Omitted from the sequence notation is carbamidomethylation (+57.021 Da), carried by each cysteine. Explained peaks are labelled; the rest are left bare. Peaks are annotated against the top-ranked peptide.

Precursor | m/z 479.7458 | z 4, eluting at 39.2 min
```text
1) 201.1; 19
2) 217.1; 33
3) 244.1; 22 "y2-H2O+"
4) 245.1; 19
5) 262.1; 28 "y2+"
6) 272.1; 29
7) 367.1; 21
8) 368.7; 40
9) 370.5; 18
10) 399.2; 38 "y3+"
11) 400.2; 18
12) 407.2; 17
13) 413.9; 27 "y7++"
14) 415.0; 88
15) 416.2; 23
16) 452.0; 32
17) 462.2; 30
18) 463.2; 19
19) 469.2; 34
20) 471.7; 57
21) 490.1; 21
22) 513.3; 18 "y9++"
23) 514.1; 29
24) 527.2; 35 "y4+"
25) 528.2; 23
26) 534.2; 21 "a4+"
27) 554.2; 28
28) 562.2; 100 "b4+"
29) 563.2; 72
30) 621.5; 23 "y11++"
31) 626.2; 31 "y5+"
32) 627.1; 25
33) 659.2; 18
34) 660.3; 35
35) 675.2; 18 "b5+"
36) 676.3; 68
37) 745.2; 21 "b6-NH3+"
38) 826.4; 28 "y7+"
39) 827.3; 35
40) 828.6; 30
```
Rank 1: REEFLSEAQSLVQHSR (very high)
Mods: none | Formula: C81H130N26O28 | Mass error: -0.4 ppm | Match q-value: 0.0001

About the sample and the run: Organism: Bacillus subtilis subsp. subtilis NCIB 3610 = ATCC 6051 = DSM 10. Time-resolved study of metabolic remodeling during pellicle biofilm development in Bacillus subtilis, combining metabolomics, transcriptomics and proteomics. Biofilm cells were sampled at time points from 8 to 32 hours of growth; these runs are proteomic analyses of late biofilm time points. Sample conditions: strain: NCIB 3610; material: pellicle biofilm cells; time: 28 h. Peptides were produced with trypsin as the protease. The peptide ions were fragmented by HCD. The fragment scans are low resolution (about ±0.5 m/z).